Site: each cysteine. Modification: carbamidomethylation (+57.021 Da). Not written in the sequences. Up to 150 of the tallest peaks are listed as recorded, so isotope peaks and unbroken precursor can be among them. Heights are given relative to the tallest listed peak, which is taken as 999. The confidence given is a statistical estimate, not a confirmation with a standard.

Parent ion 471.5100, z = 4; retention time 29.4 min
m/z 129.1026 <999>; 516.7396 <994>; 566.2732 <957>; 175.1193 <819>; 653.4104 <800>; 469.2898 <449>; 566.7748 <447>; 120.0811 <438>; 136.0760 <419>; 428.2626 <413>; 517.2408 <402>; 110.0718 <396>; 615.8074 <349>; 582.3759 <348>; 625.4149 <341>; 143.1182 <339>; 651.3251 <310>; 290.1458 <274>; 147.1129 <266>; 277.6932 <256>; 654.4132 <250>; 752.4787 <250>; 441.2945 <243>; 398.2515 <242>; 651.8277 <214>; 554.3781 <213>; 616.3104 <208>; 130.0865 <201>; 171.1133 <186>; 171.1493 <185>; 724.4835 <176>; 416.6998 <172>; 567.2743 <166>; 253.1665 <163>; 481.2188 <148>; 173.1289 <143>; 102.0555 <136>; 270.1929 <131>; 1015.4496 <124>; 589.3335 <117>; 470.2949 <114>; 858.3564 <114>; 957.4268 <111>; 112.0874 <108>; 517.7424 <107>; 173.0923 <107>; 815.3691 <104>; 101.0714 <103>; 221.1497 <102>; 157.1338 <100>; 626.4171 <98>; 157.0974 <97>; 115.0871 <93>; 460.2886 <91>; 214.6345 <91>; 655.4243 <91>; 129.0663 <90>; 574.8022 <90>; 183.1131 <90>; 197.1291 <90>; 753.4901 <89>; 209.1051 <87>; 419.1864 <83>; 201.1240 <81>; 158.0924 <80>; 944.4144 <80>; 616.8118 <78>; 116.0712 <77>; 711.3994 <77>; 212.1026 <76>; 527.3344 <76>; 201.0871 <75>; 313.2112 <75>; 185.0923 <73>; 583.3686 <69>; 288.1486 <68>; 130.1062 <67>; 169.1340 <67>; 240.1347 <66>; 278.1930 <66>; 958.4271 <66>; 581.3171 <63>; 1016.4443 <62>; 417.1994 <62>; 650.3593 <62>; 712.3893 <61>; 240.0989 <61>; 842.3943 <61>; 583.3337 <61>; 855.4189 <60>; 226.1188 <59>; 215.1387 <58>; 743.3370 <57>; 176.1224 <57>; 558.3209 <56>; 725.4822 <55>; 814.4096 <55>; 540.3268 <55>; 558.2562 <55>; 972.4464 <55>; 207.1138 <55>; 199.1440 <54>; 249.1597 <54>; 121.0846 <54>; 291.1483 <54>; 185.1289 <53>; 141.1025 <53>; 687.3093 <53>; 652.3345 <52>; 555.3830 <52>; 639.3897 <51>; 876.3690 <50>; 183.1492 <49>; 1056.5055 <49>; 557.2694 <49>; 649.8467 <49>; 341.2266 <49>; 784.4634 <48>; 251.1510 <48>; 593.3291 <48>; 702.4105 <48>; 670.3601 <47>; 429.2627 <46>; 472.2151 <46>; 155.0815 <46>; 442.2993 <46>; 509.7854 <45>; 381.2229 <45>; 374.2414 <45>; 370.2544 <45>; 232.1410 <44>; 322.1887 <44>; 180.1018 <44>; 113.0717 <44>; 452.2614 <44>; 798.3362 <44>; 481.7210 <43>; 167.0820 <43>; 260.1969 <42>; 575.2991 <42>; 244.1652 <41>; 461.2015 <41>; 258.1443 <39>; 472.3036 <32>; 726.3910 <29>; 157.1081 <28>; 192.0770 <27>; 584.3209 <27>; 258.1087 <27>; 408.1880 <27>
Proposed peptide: LRQALAVVAEQEREDR (almost certain)
Modifications: none; Precursor error: +4.7 ppm; Cleavages seen: 13 of 15; Protein match: Tumor necrosis factor alpha-induced protein 2 (TNFAIP2, Q03169); Taxon: Homo sapiens; Neutral mass: 1882.011 Da; Residues whose order the peaks leave open: L1-R2, Q11-E12
Fragment annotation: 101.0714 = imm Q, 102.0555 = imm E, 112.0874 = imm R-NH3, 143.1182 = internal AV-CO, 157.1081 = y1-H2O, 157.1338 = internal AL-CO, 158.0924 = y1-NH3, 171.1133 = internal AV, 171.1493 = internal VV-CO, 173.0923 = internal AE-CO, 175.1193 = y1, 176.1224 = y1 iso1, 185.1289 = internal AL, 199.1440 = internal VV, 201.0871 = internal AE, 240.0989 = internal EQ-H2O, 253.1665 = b2-NH3, 258.1087 = internal EQ, 270.1929 = b2, 288.1486 = y4(2+), 290.1458 = y2, 291.1483 = y2 iso1, 370.2544 = a3, 381.2229 = b3-NH3, 398.2515 = b3, 408.1880 = y6-NH3(2+), 416.6998 = y6(2+), 417.1994 = y6(2+) iso1, 419.1864 = y3, 441.2945 = a4, 442.2993 = a4 iso1, 452.2614 = b4-NH3, 469.2898 = b4, 470.2949 = b4 iso1, 481.2188 = y7(2+), 481.7210 = y7(2+) iso1, 516.7396 = y8(2+), 517.2408 = y8(2+) iso1, 517.7424 = y8(2+) iso2, 554.3781 = a5, 555.3830 = a5 iso1, 566.2732 = y9(2+), 566.7748 = y9(2+) iso1, 567.2743 = y9(2+) iso2, 582.3759 = b5, 615.8074 = y10(2+), 616.3104 = y10(2+) iso1, 616.8118 = y10(2+) iso2, 625.4149 = a6, 626.4171 = a6 iso1, 651.3251 = y11(2+), 651.8277 = y11(2+) iso1, 652.3345 = y11(2+) iso2, 653.4104 = b6, 654.4132 = b6 iso1, 687.3093 = y5-NH3, 724.4835 = a7, 725.4822 = a7 iso1, 752.4787 = b7, 815.3691 = y6-NH3, 944.4144 = y7-NH3, 1015.4496 = y8-NH3, 1016.4443 = y8-NH3 iso1

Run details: Origin (species): Homo sapiens. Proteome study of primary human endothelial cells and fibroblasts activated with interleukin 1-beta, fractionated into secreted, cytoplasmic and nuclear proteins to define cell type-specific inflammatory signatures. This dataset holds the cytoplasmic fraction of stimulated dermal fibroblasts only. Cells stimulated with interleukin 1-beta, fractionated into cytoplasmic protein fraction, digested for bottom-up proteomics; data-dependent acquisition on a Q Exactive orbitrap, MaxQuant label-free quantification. Experimental condition: material: primary fibroblasts; treatment: interleukin 1-beta; extract: cytoplasmic fraction; method: Q Exactive, data-dependent, label-free. The sample was digested using trypsin. The experiment used HCD for fragmentation.